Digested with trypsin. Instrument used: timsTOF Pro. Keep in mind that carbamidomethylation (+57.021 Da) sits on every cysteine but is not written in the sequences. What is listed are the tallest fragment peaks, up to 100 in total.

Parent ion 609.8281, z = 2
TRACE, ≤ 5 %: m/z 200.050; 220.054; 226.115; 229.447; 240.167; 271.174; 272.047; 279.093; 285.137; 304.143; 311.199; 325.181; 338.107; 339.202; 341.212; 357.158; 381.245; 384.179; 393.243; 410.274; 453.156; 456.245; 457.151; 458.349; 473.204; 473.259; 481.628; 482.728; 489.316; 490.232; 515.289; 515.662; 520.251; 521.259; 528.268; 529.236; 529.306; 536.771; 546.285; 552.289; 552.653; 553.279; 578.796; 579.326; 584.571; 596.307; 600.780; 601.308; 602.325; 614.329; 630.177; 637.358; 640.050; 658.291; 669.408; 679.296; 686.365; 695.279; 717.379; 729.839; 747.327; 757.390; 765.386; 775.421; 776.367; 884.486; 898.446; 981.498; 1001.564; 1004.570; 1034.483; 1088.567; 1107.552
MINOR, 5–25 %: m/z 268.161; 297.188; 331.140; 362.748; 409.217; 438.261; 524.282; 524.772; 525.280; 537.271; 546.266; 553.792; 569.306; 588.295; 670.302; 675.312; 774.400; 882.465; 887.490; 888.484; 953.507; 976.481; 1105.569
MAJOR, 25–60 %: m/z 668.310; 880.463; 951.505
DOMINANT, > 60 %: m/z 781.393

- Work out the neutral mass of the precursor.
  1217.642 Da, which is the difference m/z − 1.00728 multiplied by 2.

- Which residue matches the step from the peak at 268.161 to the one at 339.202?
  The spacing comes out at 71.041. That corresponds to alanine (A), residue mass 71.037.

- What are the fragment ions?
  781.39  y_6
668.31  y_5
880.46  y_7
951.51  y_8
537.27  y_4
268.16  b_3
409.22  y_3
524.77  y_9^2
438.26  b_5
331.14  internal MQA
1105.57  y_10
410.27  a_5
553.28  y_10^2
381.25  internal PAVL
601.31  precursor-NH3^2
325.18  internal GPAV
339.20  b_4
226.12  internal GPA
520.25  y_4-NH3
240.17  a_3

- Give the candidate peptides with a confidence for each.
  LGPAVLMQAYR
Conf.: 99%

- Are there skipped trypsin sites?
  Count: 0.

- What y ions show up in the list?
  y3, y4, y5, y6, y7, y8, y9 and y10.

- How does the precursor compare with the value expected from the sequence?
  The calculated m/z comes out at 609.8368, for an error of -14.3 ppm.

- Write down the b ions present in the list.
  b3, b4 and b5.